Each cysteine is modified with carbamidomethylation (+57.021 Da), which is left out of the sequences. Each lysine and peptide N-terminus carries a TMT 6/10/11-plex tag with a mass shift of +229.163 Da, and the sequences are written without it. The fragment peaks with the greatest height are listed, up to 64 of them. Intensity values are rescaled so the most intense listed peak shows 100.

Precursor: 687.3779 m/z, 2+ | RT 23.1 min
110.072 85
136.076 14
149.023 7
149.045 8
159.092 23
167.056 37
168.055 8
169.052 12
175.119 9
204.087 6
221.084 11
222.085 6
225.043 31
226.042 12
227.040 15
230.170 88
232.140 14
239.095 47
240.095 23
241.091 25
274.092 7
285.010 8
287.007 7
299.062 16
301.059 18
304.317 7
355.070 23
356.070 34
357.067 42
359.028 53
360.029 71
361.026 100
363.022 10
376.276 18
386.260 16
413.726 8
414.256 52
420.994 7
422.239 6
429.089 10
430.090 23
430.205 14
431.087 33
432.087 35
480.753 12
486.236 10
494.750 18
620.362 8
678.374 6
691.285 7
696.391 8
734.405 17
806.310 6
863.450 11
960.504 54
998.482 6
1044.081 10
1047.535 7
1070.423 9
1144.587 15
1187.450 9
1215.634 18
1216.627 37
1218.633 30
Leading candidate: PSPPTCEK
Confidence: about even
Neutral mass: 1372.741 Da
Peak assignments:
230.17 → tag ion
376.28 → y1
386.26 → a2
414.26 → b2
480.75 → y6^2
678.37 → parent-H2O^2
863.45 → y5
960.50 → y6
998.48 → b7
1047.54 → y7

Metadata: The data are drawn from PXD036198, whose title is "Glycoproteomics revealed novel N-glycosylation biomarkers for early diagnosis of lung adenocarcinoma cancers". Sample organism: Homo sapiens. The sample: material: blood plasma; extract: HILIC-enriched N-glycopeptides, deglycosylated with PNGase F; mixed groups: stage I lung adenocarcinoma and healthy controls. Cleaved with trypsin. Peptides were fragmented with HCD and the spectra were recorded on Q Exactive HF.